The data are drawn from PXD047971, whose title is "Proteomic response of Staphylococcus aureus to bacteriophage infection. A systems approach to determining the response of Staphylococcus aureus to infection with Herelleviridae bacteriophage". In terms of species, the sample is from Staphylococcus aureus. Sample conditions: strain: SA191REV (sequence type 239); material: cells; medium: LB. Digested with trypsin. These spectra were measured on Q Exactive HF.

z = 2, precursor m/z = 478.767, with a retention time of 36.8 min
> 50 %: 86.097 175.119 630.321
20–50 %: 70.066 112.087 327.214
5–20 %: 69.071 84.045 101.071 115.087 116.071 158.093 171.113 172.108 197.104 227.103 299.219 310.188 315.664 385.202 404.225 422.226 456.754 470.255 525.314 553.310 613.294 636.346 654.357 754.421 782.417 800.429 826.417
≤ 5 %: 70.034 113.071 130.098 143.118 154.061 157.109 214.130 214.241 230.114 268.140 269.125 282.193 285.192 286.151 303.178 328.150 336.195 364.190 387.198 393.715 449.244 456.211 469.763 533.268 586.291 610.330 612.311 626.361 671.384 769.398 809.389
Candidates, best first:
- IGRPETQR | 99%
Chemical formula: C39H69N15O13 | Theoretical neutral mass: 955.5199 Da | Matched intensity: 83% | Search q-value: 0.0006 | Peptide ends: one end was not made by the enzyme | Stretches of unproven order: none
Assignments:
ion	m/z
imm P	70.066
imm E-H2O	84.045
imm L/I	86.097
imm Q	101.071
imm R-NH3	112.087
a2	143.118
y1-H2O	157.109
y1-NH3	158.093
b2	171.113
y1	175.119
int GR	214.130
int PE	227.103
int TQ	230.114
y2-NH3	286.151
a3	299.219
y2	303.178
b3-NH3	310.188
y5++	315.664
b3	327.214
int PET	328.150
y6-NH3++	385.202
y3-NH3	387.198
y6++	393.715
y3	404.225
y7++	422.226
int PETQ	456.211
prec-H2O++	469.763
prec-NH3++	470.255
a5	525.314
y4	533.268
b5	553.310
y5-H2O	612.311
y5-NH3	613.294
a6	626.361
y5	630.321
b6-H2O	636.346
b6	654.357
a7	754.421
y6-NH3	769.398
b7	782.417
y7-NH3	826.417